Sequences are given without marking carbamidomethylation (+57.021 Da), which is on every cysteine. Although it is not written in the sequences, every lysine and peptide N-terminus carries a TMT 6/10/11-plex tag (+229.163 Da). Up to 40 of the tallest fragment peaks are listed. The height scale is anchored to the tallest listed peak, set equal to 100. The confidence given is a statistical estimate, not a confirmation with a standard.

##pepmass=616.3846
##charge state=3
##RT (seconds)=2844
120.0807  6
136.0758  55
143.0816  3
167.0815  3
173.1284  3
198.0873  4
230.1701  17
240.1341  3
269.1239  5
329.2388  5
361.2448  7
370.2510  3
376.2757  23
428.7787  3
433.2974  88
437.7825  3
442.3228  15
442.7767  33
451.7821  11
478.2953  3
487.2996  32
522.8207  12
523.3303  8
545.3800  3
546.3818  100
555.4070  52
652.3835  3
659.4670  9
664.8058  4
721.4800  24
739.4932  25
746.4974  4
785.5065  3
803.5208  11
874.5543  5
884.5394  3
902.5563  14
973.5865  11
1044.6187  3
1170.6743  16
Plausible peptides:
* VLIPSYAAGSIIGK (99%)
Modified residues: only the fixed ones | Chemical formula: C81[13C]8H149N17[15N]2O22 | Calculated mass: 1846.1334 Da | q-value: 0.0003 | Measured neutral mass: 1846.132 Da
Fragment annotation: {"y3": 546.3818, "y2": 433.2974, "Imm-Y": 136.0758, "b3": 555.4070, "b5": 739.4932, "b5-H2O": 721.4800, "y1": 376.2757, "cleaved tag": 230.1701, "b10-H2O": 1170.6743, "b2": 442.3228, "b6": 902.5563, "y6": 803.5208, "b7": 973.5865, "y4": 659.4670, "y7": 874.5543, "b1": 329.2388, "y5": 746.4974, "y7-H2O++": 428.7787, "y6-H2O": 785.5065, "int(AA)": 143.0816, "b6-H2O": 884.5394, "y7++": 437.7825}

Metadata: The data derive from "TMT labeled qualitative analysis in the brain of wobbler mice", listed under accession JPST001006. The origin of the sample is Mus musculus. Experimental condition: material: brain; tmt mix: wobbler and wild type; fraction: 12. Digestion protease: trypsin. MS instrument: Q Exactive.